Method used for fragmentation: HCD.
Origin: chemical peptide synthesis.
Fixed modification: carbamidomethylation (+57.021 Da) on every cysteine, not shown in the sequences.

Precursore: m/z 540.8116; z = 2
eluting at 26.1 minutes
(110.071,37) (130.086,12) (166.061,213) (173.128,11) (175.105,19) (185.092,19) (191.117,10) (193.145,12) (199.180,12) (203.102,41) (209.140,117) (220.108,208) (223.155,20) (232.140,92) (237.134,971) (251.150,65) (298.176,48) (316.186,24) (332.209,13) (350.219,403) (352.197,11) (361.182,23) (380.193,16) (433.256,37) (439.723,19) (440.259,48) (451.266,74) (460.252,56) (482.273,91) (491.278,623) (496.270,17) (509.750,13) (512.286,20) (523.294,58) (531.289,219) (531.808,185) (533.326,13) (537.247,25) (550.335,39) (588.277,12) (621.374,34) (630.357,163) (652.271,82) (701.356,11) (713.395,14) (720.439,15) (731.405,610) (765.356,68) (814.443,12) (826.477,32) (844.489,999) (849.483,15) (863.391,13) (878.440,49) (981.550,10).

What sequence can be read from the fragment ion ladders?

Neutral mass 1079.609 Da (precursor m/z 540.8116, 2+).

y-ion series, C-terminus onward, starting at 19.018 (water plus a proton):
y2 232.140: +213.122 = tentatively G + R, or N + V, order unknown
y3 361.182: +129.042 = E
y4 460.252: +99.070 = V
y5 531.289: +71.037 = A
y6 630.357: +99.068 = V
y7 731.405: +101.048 = T
y8 844.489: +113.084 = L/I
y9 981.550: +137.061 = H
Delta mass, final y ion to intact peptide (MH+): 99.07 = V

b series (read from the N-terminus; start 1.007, a proton):
b2 237.134: +236.127 = tentatively H + V, order unknown
b3 350.219: +113.085 = L/I
b4 451.266: +101.047 = T
b5 550.335: +99.069 = V
b6 621.374: +71.039 = A
b7 720.439: +99.065 = V
b8 849.483: +129.044 = E
Remaining mass between the last b ion and MH+ - H2O: 213.12 = tentatively G + R, or N + V, order unknown

Result: VHLTVAVE<gap 213.122>, incomplete where a mass is shown. Any L could be I.

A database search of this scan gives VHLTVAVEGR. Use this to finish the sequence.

The gap of 213.122 is GR, calculated 213.123.
Calculated mass 1079.609 Da; observed 1079.609 Da.

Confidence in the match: confident
Labelled peaks: imm. H (110.071); a2 (209.140); int HL-CO (223.155); y2 (232.140); b2 (237.134); int HL (251.150); b3-H2O (332.209); b3 (350.219); int HLT (352.197); y3 (361.182); b4-H2O (433.256); b4 (451.266); y4 (460.252); y9-H2O²⁺ (482.273); y9²⁺ (491.278); y5 (531.289); parent-H2O²⁺ (531.808); b5 (550.335); b6 (621.374); y6 (630.357); y7-H2O (713.395); b7 (720.439); y7 (731.405); y8-H2O (826.477); y8 (844.489); b8 (849.483); y9 (981.550)